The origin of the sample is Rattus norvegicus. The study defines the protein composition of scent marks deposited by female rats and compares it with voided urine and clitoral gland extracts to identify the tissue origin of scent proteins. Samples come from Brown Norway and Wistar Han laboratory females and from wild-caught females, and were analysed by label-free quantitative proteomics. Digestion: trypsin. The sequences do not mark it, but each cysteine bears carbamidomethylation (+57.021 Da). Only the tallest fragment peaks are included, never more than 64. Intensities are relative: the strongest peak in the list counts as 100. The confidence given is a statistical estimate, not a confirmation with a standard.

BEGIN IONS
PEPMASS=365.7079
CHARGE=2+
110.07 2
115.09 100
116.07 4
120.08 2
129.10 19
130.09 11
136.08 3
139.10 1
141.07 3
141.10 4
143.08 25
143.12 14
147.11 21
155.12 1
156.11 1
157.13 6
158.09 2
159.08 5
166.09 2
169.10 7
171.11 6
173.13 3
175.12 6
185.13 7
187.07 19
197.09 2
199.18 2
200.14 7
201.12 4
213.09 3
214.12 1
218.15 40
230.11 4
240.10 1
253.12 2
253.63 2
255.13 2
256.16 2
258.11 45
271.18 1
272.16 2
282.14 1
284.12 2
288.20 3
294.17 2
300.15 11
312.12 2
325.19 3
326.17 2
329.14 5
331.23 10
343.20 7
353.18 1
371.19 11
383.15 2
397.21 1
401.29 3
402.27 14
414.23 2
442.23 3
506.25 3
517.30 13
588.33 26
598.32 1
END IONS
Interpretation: [Carbamyl]-VADALAK, highly likely, 90%
Monoisotopic mass: 729.4021 Da
Precursor mass error: -1.2 ppm
Matched intensity: 77%
Order not fixed by the main ion series: none
Peak annotations:
147.11: y1
218.15: y2
331.23: y3
402.27: y4
517.30: y5
588.33: y6
143.08: b1
214.12: b2
329.14: b3
129.10: y1-H2O
130.09: y1-NH3
200.14: y2-H2O
201.12: y2-NH3
115.09: a1
157.13: int. AL-CO
159.08: int. AD-CO
185.13: int. AL
187.07: int. AD
256.16: int. ALA
258.11: int. ADA
300.15: int. DAL
371.19: int. ADAL